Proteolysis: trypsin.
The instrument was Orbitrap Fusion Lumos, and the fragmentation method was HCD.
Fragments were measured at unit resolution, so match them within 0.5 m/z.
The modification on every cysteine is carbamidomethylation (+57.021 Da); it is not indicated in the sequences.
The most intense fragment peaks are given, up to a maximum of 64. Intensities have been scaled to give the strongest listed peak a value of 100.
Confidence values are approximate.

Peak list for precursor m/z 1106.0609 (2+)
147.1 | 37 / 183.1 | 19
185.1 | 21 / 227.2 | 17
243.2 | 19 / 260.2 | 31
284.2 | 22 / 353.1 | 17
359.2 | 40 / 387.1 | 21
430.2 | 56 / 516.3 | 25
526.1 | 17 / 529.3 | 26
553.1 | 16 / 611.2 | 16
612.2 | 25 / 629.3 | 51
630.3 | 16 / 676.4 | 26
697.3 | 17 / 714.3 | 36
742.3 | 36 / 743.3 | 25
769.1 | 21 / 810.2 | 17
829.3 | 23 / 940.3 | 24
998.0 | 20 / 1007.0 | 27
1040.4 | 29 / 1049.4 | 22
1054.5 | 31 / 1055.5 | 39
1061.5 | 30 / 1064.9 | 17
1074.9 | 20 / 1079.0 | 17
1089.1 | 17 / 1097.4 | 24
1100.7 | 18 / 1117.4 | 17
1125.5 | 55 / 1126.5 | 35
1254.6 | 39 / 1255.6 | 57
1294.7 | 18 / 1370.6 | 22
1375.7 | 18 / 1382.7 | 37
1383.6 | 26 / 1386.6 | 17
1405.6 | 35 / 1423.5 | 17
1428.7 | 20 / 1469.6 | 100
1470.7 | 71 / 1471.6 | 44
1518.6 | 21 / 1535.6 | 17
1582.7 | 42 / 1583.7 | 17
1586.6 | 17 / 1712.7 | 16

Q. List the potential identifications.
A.
1. ILGSEELSQEACM[+15.9949]AFVAVLK | almost certain, 99%

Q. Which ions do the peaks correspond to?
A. {"147.1": "y1", "227.2": "b2", "260.2": "y2", "284.2": "b3", "353.1": "b4-H2O", "359.2": "y3", "430.2": "y4", "529.3": "y5", "611.2": "b6-H2O", "612.2": "b6-NH3", "629.3": "b6", "630.3": "b6 13C", "676.4": "y6", "742.3": "b7", "829.3": "b8", "940.3": "b9-NH3", "1049.4": "y19++", "1054.5": "y9", "1125.5": "y10", "1126.5": "y10 13C", "1254.6": "y11", "1382.7": "y12", "1383.6": "y12 13C", "1469.6": "y13", "1470.7": "y13 13C", "1518.6": "b14-NH3", "1535.6": "b14", "1582.7": "y14", "1583.7": "y14 13C"}

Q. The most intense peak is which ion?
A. At m/z 1469.6 the ion is y13, which denotes the last 13 residues (SQEACMAFVAVLK), charge 1+.

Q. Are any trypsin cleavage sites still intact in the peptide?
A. Zero.